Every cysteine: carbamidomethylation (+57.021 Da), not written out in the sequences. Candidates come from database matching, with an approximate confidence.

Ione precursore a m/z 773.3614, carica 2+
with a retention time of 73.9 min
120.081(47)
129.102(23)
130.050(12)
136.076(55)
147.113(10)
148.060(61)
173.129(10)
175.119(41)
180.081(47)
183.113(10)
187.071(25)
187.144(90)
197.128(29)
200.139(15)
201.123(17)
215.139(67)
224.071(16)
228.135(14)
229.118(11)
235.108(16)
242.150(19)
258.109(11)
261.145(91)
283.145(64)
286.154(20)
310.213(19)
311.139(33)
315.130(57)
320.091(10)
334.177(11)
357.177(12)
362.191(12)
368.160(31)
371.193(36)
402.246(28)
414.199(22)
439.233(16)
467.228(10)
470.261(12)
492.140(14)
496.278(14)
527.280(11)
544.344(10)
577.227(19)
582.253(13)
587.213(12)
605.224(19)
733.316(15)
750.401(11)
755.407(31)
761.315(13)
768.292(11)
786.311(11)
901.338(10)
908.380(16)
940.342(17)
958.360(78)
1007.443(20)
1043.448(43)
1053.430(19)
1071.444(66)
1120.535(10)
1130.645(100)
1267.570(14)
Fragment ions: 148.060 y1 +E | 261.145 y2 +L | 362.191 y3 +T | 311.139 b2 +YF | 368.160 b3 +G | 467.228 b4 +V | 582.253 b5 +D | 786.311 b7 +GM[+15.9949] | 901.338 b8 +D | 958.360 b9 +G | 1071.444 b10 +I | 130.050 y1-H2O | 940.342 b9-H2O | 1007.443 b10-CH4SO | 1053.430 b10-H2O | 1120.535 b11-CH4SO | 1267.570 b12-H2O | 283.145 a2 | 439.233 a4 | 1043.448 a10 | 320.091 int(DGM[+15.9949]) | 120.081 imm F | 136.076 imm Y
Proposed peptide: YFGVDGM[+15.9949]DGILTLE
Confidence in the match: 99%
Mods: oxidation on M7; Formula: C69H104N14O24S; Theoretical neutral mass: 1544.7069 Da; Cleavages seen: 11 of 13; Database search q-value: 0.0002; Precursor neutral mass: 1544.708 Da; Stretches of unproven order: Y1-F2, G6-M7

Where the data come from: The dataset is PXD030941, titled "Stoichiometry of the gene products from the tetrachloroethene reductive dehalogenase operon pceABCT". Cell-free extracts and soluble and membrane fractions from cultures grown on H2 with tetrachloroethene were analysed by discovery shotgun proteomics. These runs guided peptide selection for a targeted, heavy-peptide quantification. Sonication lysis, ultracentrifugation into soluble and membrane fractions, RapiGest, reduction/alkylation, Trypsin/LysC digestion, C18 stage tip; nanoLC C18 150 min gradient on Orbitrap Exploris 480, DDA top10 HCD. The peptides come from proteins digested with trypsin. Measurements were performed with Orbitrap Exploris 480 as the instrument.